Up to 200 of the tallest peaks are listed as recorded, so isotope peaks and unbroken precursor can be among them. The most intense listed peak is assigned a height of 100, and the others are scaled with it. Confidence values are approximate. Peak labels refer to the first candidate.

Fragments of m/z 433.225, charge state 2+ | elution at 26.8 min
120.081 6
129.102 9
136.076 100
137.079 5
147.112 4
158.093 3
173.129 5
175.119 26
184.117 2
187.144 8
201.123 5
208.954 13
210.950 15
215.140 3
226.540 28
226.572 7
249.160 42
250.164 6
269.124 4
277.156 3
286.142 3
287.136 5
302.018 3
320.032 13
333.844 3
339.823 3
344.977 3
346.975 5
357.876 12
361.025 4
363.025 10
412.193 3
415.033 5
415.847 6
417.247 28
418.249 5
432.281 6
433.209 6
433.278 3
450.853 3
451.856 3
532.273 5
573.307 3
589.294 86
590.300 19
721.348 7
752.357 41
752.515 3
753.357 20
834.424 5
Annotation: 136.076 = imm. Y, 137.079 = imm. Y isotope, 158.093 = y1-NH3, 175.119 = y1, 249.160 = a2, 250.164 = a2 isotope, 277.156 = b2, 286.142 = y5-H2O^2, 287.136 = y2-NH3, 417.247 = y3, 418.249 = y3 isotope, 532.273 = y4, 589.294 = y5, 590.300 = y5 isotope, 752.357 = y6, 753.357 = y6 isotope
Suggested sequence: LYGDIER (0.99)
Modified residues: none; Calculated mass: 864.4341 Da; Explained intensity: 64%; Backbone bonds with an ion: 5 of 6; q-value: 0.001; Order not shown by the fragments: I5-E6

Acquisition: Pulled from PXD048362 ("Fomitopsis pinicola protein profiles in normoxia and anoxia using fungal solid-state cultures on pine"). The origin of the sample is Fomitopsis pinicola. Proteins run briefly into SDS-PAGE, excised as a single band, trypsin digested; peptides analysed by LC-MS/MS on an Orbitrap (Q-Exactive HF / Exploris 480). The digest was prepared with trypsin. Measured on Orbitrap Exploris 480.